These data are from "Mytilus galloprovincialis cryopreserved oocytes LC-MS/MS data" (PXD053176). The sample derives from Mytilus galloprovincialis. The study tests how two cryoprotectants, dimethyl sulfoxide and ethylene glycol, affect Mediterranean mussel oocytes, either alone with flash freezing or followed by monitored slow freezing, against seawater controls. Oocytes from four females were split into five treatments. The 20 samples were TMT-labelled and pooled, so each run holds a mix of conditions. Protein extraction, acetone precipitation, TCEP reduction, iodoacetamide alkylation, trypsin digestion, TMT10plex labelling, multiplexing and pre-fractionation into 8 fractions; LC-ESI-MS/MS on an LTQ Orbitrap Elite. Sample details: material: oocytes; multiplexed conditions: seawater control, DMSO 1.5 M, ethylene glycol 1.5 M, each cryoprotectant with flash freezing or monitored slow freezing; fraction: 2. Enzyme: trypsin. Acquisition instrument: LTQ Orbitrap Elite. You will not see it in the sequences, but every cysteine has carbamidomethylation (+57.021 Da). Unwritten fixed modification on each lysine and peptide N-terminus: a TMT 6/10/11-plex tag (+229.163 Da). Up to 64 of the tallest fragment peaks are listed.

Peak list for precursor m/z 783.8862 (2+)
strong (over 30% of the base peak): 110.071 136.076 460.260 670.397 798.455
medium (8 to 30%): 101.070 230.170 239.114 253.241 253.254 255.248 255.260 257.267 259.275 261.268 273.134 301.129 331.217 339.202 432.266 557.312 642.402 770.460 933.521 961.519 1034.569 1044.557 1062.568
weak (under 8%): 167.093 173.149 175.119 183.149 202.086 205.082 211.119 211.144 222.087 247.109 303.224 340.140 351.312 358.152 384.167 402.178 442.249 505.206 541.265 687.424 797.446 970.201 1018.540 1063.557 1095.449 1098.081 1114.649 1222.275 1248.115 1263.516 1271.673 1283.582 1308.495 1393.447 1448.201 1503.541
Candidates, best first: {"TEPLQYTHYGE": "99%"}
PTMs: only the fixed ones | Elemental formula: C68[13C]4H104N15[15N]O23 | Monoisotopic mass: 1565.7565 Da | Precursor mass error: +0.9 ppm | Intensity explained: 76% | Bonds covered: 8 of 10 | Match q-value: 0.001 | Order taken from the database: H8-Y9, G10-E11
Fragment annotation: Q immonium = 101.070 | H immonium = 110.071 | Y immonium = 136.076 | internal PL-CO = 183.149 | y2+ = 205.082 | internal TH-CO = 211.119 | internal PL = 211.144 | cleaved tag = 230.170 | internal TH = 239.114 | internal HY-CO = 273.134 | internal HY = 301.129 | a1+ = 303.224 | b1+ = 331.217 | internal PLQ = 339.202 | internal HYG = 358.152 | internal YTH-H2O = 384.167 | internal YTH = 402.178 | a2+ = 432.266 | b2-H2O+ = 442.249 | b2+ = 460.260 | y4+ = 505.206 | b3+ = 557.312 | a4+ = 642.402 | b4+ = 670.397 | a5+ = 770.460 | b5+ = 798.455 | a6+ = 933.521 | b6+ = 961.519 | a7+ = 1034.569 | b7-H2O+ = 1044.557 | b7+ = 1062.568